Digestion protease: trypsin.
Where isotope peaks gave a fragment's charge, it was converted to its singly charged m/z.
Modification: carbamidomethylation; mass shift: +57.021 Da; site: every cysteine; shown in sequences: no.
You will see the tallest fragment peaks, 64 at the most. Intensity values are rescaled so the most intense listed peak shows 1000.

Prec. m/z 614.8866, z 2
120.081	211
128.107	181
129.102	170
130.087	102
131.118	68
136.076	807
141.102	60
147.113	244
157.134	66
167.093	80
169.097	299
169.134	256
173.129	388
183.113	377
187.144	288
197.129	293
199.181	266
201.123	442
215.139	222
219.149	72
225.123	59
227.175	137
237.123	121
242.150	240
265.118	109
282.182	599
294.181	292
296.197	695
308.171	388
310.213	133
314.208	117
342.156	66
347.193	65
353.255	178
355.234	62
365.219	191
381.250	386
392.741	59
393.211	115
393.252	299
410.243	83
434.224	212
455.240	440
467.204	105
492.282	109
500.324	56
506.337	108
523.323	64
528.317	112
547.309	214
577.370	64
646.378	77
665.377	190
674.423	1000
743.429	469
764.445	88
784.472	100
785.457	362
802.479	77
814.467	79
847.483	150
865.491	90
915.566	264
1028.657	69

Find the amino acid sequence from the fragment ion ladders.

The neutral mass is 1227.759 Da for the 2+ precursor at m/z 614.8866.

In the y series, reading runs from the C-terminus and begins at water plus a proton (19.018):
y1 147.113: +128.095 = K
y2 294.181: +147.068 = F
y3 393.252: +99.071 = V
y4 506.337: +113.085 = L/I
y5 577.370: +71.033 = A
y6 674.423: +97.053 = P
y7 802.479: +128.056 = Q
y8 915.566: +113.087 = L/I
y9 1028.657: +113.091 = L/I
Remaining mass between the last y ion and MH+: 200.11 = a gap, perhaps L/I + S, or T + V

We read the b series from the N-terminus, starting from a proton (1.007):
b2 201.123: +200.116 = a gap, perhaps L/I + S, or T + V
b3 314.208: +113.085 = L/I

The steps fix <200.116>LLQPALVFK, where a mass stands for residues that they leave open. L stands for leucine or isoleucine, which have the same mass.

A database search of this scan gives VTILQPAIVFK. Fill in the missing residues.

200.116: VT, 200.116 by calculation
Peptide mass: 1227.759 Da (calculated).

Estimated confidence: 0.99
Annotation: y(1) +K at 147.113, y(2) +F at 294.181, y(3) +V at 393.252, y(4) +I at 506.337, y(5) +A at 577.370, y(6) +P at 674.423, y(7) +Q at 802.479, y(8) +L at 915.566, y(9) +I at 1028.657, b(2) +VT at 201.123, b(3) +I at 314.208, y(1)-H2O at 129.102, y(1)-NH3 at 130.087, y(7)-NH3 at 785.457, b(2)-H2O at 183.113, b(3)-H2O at 296.197, a(2) at 173.129, int. PAI at 282.182, int. ILQ at 355.234, int. PAIV at 381.250, int. LQPA at 410.243, int. PAIVF at 528.317, Imm-F at 120.081